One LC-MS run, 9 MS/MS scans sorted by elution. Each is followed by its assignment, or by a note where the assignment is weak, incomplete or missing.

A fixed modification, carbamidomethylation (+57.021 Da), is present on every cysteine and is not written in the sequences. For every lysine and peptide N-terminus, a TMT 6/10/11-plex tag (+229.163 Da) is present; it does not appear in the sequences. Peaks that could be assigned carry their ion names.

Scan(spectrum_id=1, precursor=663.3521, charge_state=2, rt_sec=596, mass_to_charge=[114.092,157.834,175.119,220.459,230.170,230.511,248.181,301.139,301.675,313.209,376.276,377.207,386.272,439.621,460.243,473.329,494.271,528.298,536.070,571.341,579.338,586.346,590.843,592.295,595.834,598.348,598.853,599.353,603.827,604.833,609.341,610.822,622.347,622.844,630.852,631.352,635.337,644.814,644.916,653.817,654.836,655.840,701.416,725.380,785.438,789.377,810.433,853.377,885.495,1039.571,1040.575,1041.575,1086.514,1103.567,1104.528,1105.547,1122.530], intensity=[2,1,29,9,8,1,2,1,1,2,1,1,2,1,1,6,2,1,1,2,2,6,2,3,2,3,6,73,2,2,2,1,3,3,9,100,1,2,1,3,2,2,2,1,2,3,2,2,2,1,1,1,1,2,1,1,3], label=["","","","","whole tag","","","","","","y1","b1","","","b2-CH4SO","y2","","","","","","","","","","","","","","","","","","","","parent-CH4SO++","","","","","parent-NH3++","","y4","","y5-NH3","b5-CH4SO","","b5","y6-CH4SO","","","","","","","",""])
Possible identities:
* M(ox)M(ox)TNNPK 90%
Formula: C49[13C]8H98N12[15N]2O17S2
Error: +0.9 ppm
Protein's organism: Oceanidesulfovibrio marinus
Order not fixed by the main ion series: M2-T3

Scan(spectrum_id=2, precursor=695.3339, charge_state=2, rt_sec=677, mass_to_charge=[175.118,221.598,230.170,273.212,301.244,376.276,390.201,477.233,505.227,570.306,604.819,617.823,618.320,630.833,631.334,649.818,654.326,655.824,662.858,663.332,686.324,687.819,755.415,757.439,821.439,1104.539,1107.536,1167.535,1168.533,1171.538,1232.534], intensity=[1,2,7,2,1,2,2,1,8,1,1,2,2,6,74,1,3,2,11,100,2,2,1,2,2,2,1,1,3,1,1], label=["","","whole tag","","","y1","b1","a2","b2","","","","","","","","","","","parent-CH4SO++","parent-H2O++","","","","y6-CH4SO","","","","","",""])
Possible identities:
* CDGM(ox)ASM(ox)K 90%
Formula: C49[13C]8H98N12[15N]2O19S3
Error: +2.1 ppm
Protein's organism: Oceanidesulfovibrio marinus
Order not fixed by the main ion series: G3-M7

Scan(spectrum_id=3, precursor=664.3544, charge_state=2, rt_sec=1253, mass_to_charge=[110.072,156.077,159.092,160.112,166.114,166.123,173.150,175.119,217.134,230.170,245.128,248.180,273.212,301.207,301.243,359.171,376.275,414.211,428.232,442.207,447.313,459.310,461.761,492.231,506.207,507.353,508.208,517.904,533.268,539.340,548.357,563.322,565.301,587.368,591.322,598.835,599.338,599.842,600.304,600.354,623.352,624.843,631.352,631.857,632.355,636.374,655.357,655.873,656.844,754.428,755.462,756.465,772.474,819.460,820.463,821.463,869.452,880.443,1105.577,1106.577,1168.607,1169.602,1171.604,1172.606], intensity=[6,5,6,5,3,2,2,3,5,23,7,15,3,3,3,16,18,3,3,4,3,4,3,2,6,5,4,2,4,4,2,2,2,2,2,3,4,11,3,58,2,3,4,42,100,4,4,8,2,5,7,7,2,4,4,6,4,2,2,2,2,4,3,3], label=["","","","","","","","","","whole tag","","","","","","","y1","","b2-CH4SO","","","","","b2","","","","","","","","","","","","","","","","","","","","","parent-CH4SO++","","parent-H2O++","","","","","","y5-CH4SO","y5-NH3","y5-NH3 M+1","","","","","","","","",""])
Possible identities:
* M(ox)DAIM(ox)EK 90%
Formula: C50[13C]8H100N10[15N]2O18S2
Error: +1.0 ppm
Protein's organism: Oceanidesulfovibrio marinus
Order not fixed by the main ion series: M1-D2, A3-E6

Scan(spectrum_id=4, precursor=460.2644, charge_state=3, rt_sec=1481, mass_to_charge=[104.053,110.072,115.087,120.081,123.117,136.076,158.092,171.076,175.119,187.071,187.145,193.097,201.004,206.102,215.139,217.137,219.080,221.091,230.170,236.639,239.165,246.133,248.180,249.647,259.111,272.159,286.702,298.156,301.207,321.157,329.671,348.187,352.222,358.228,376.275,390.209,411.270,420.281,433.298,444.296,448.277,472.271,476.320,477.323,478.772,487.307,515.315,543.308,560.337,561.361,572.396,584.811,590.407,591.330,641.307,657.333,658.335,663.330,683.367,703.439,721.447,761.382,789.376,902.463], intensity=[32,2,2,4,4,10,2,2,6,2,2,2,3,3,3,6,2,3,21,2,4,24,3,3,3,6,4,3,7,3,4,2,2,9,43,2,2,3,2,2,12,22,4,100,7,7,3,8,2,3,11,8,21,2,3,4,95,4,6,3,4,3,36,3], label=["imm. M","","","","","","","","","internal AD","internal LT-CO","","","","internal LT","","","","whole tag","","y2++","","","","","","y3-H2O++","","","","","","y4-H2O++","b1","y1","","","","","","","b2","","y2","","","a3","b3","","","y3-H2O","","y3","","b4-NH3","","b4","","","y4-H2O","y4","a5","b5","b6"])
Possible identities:
* QNADMLTK 99%
Formula: C53[13C]8H105N13[15N]2O18S
Error: +1.6 ppm
Protein's organism: Oceanidesulfovibrio marinus
Order not fixed by the main ion series: none

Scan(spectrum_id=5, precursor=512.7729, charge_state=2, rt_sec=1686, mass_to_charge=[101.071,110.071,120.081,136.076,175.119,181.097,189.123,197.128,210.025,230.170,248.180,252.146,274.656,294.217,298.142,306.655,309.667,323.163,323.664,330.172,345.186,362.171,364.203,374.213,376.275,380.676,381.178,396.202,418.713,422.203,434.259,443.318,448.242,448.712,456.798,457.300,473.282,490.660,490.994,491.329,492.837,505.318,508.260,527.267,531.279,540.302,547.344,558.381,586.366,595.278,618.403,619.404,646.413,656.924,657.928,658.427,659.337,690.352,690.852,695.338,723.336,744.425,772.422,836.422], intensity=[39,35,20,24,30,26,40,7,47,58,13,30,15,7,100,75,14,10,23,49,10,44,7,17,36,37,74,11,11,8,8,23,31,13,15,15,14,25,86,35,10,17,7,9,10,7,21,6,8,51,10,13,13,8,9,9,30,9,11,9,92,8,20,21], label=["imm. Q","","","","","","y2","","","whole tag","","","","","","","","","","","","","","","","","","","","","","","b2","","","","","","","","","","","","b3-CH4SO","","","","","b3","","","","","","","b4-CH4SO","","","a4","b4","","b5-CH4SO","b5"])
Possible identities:
* M(ox)AM(ox)QLLG 90%
Formula: C40[13C]4H78N9[15N]O13S2
Error: +1.6 ppm
Order not fixed by the main ion series: M1-A2, L6-G7

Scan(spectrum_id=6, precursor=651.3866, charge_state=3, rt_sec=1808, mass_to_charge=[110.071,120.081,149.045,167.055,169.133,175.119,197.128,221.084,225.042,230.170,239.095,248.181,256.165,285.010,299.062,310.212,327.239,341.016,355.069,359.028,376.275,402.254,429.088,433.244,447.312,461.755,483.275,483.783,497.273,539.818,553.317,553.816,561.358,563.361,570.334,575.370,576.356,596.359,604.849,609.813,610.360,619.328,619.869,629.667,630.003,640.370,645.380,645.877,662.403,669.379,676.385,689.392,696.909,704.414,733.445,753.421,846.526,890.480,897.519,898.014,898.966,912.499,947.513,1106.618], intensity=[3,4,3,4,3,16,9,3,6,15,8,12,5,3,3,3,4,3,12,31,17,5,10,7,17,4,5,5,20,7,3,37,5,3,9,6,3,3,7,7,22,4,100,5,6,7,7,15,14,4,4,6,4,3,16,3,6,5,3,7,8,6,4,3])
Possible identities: none found

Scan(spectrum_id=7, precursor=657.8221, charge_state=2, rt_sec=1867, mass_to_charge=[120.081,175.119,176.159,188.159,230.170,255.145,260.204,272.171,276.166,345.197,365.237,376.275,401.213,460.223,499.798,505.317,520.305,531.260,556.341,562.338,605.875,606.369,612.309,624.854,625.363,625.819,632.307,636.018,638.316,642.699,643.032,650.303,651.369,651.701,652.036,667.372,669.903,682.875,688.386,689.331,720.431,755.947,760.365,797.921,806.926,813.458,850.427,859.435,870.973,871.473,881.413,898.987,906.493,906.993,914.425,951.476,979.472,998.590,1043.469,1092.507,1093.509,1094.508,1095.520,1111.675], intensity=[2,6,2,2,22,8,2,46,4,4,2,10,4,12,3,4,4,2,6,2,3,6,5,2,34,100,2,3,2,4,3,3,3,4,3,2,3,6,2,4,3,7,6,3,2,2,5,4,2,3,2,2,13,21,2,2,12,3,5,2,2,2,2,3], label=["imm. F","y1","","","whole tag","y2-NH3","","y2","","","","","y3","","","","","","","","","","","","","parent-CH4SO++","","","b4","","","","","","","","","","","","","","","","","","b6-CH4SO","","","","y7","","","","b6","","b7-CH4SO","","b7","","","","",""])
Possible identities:
* GM(ox)GFFEEPR 99%
Formula: C56[13C]4H88N13[15N]O17S
Error: +1.5 ppm
Protein's organism: Oceanidesulfovibrio marinus
Order not fixed by the main ion series: G1-M2, G3-F4, F5-E6

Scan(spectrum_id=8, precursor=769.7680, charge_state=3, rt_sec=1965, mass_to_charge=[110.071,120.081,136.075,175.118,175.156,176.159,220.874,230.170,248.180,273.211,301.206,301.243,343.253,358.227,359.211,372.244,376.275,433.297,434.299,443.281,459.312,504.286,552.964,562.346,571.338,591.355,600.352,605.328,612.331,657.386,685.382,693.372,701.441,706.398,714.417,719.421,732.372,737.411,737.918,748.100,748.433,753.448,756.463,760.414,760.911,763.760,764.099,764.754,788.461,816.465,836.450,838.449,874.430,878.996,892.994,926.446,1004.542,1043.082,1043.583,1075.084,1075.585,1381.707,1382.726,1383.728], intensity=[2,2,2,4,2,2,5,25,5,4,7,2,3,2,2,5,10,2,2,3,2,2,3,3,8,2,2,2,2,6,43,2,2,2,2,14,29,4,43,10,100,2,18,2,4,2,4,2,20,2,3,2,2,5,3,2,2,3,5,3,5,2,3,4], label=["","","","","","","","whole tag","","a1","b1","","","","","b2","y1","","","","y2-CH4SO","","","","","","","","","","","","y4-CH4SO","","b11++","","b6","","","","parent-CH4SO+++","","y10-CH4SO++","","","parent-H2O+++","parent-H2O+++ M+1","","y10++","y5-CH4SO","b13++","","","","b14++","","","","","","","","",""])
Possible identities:
* AAGSTDPAAVKDEIM(ox)K 90%
Formula: C91[13C]12H174N21[15N]3O32S
Error: +2.7 ppm
Protein's organism: Oceanidesulfovibrio marinus
Order not fixed by the main ion series: G3-D6, P7-K11, D12-E13

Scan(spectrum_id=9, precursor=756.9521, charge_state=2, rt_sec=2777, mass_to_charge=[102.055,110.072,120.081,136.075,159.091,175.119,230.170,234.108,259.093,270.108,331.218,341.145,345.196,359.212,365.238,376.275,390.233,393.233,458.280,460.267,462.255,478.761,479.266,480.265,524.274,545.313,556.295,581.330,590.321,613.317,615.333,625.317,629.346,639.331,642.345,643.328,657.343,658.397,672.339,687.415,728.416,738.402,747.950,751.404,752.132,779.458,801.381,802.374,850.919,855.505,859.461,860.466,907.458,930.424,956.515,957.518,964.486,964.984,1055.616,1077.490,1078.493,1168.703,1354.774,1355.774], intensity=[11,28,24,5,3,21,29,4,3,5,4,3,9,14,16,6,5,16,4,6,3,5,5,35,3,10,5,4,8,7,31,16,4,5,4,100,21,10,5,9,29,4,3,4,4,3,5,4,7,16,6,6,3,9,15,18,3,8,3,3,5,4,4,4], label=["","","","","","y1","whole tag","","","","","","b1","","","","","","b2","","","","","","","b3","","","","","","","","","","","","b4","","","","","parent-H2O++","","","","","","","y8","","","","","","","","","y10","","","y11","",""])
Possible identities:
* DLSIPLATGLQR 90%
Formula: C64[13C]4H118N17[15N]O20
Error: +1.5 ppm
Order not fixed by the main ion series: P5-Q11

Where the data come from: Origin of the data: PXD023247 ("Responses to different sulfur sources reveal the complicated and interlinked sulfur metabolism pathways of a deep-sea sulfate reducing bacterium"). Organism: Oceanidesulfovibrio marinus. Proteins were subjected to digestion with trypsin. Instrument: Q Exactive Plus, HCD.